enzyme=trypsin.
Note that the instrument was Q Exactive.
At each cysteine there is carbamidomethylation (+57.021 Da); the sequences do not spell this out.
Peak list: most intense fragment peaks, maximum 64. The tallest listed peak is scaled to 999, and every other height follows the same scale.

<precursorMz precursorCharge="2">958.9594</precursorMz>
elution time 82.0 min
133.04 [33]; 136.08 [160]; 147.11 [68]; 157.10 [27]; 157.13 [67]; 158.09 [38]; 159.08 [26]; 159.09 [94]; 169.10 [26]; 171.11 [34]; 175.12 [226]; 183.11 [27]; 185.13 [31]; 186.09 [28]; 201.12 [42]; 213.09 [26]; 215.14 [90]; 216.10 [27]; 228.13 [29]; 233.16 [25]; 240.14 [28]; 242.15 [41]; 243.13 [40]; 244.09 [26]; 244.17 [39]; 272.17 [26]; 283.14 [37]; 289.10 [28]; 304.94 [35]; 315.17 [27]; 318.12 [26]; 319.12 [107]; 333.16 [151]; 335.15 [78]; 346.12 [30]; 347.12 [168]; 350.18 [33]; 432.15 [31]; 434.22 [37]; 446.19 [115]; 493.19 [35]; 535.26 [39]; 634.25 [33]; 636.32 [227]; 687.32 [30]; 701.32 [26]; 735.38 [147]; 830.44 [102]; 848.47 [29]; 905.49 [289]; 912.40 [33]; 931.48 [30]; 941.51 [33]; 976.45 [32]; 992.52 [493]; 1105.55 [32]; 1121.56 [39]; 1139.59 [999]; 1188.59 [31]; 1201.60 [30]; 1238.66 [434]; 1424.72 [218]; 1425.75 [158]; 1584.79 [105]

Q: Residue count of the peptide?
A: It has 16 residues.

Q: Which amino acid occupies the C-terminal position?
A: Arginine, written R.

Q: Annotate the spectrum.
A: [(175.12, "y1 +R"), (335.15, "y2 +C"), (434.22, "y3 +V"), (535.26, "y4 +T"), (636.32, "y5 +T"), (735.38, "y6 +V"), (848.47, "y7 +L"), (905.49, "y8 +G"), (992.52, "y9 +S"), (1139.59, "y10 +F"), (1238.66, "y11 +V"), (1424.72, "y12 +W"), (1584.79, "y13 +C"), (333.16, "b3 +FGQ"), (493.19, "b4 +C"), (158.09, "y1-17"), (318.12, "y2-17"), (171.11, "int. GL"), (183.11, "int. VT-18"), (186.09, "int. GQ"), (201.12, "int. VT"), (289.10, "int. QC"), (319.12, "int. CW-28"), (346.12, "int. GQC"), (347.12, "int. CW"), (446.19, "int. CWV"), (133.04, "immonium C(cam)"), (159.09, "immonium W")]

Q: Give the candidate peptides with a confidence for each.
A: FGQCWVFSGLVTTVCR
Match confidence: 0.99